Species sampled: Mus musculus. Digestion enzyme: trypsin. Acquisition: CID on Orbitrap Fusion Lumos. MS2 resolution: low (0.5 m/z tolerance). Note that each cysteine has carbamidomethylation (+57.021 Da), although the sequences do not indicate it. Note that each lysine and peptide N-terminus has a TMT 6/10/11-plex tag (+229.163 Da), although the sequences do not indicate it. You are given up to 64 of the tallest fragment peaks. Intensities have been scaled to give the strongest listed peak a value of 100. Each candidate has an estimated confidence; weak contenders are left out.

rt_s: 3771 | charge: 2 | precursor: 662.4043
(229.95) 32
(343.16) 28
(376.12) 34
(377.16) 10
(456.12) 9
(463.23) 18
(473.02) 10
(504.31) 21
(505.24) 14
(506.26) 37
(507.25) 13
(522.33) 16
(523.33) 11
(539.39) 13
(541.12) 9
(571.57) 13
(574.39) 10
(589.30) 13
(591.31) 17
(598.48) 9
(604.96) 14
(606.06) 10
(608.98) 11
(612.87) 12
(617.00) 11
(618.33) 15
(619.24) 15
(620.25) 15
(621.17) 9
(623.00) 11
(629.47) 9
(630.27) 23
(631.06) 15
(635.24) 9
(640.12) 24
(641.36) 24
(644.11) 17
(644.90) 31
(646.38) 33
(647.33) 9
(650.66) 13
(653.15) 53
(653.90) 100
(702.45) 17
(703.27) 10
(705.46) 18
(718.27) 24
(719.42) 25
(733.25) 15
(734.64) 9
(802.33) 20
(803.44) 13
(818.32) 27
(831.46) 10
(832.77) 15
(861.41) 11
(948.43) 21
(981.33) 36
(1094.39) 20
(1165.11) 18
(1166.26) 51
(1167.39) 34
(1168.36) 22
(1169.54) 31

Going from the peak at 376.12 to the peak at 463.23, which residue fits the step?
Observed difference: 87.11. Matching residue: serine (S). Residue mass: 87.03.

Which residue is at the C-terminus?
The residue is lysine (K).

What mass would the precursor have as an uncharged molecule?
1322.794 Da, found by subtracting 1.00728 from the m/z and multiplying the difference by 2.

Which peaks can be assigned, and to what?
y1	376.12
y2	463.23
y4	705.46
y5	818.32
y6	981.33
b1	343.16
b2	506.26
b3	619.24
b4	733.25
b5	861.41
b6	948.43
y3 or a3	591.31
prec-H2O++	653.15
y1 isotope	377.16
b2 isotope	507.25

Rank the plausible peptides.
LYLNQSK, probability 99%

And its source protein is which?
Aldo-keto reductase family 1 member C18 (Akr1c18, Q8K023), residues 195 to 201; number of other genes with the same peptide: 1.

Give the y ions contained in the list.
y1, y2, y4, y5 and y6.

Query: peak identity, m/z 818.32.
m/z 818.32 is y5: the last 5 residues (LNQSK), charge 1+.

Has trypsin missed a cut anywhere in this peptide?
No.